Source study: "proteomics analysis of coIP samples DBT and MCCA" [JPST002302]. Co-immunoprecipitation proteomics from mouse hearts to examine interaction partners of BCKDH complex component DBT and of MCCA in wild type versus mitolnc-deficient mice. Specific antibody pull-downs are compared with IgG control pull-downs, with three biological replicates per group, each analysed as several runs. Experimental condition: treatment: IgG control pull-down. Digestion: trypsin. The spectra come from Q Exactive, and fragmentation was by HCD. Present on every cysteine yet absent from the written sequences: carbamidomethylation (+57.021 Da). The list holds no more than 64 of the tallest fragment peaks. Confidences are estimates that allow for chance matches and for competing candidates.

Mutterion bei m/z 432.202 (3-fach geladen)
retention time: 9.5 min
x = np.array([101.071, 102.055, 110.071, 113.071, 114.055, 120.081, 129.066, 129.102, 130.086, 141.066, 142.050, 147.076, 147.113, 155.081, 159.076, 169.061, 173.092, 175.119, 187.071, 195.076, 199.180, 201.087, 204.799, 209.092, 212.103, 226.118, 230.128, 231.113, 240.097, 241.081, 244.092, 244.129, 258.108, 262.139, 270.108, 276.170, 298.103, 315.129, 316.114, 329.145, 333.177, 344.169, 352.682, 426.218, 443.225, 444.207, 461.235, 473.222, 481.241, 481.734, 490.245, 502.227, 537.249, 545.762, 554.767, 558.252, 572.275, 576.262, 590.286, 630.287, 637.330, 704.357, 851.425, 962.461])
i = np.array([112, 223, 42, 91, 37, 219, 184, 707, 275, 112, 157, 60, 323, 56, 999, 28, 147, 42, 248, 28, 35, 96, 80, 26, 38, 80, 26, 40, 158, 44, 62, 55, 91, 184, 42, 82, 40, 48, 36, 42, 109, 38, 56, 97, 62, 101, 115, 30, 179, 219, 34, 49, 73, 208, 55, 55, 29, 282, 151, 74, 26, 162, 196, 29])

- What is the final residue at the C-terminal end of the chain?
  K, that is, lysine.

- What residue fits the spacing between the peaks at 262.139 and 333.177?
  Gap of 71.038 observed, consistent with residue mass 71.037 for alanine (A).

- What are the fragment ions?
    101.071 Q immonium
  102.055 E immonium
  120.081 F immonium
  129.102 y1-H2O
  130.086 y1-NH3
  147.113 y1
  159.076 a2
  169.061 b2-H2O
  173.092 internal AE-CO
  187.071 b2
  201.087 internal AE
  240.097 internal EQ-H2O
  244.092 internal DQ
  244.129 y2-H2O
  258.108 internal EQ
  262.139 y2
  276.170 internal FK
  298.103 b3-H2O
  315.129 internal DQA
  316.114 b3
  329.145 internal AEQ
  333.177 y3
  344.169 y6-NH3^2
  352.682 y6^2
  426.218 y7^2
  443.225 y4-H2O
  444.207 y4-NH3
  461.235 y4
  481.241 y8-H2O^2
  481.734 y8-NH3^2
  490.245 y8^2
  545.762 y9-H2O^2
  554.767 y9^2
  558.252 y5-H2O
  576.262 y5
  590.286 y10^2
  704.357 y6
  851.425 y7
  962.461 y8-NH3

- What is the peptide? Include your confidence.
  N[+0.9840]AEQFKDQADK (99%)

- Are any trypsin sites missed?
  It contains 1, located after K6.

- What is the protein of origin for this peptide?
  Myosin-9 (Myh9, Q8VDD5), residues 1857 to 1867.

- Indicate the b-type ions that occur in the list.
  b2 and b3.

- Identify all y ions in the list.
  y1, y2, y3, y4, y5, y6, y7, y8, y9 and y10.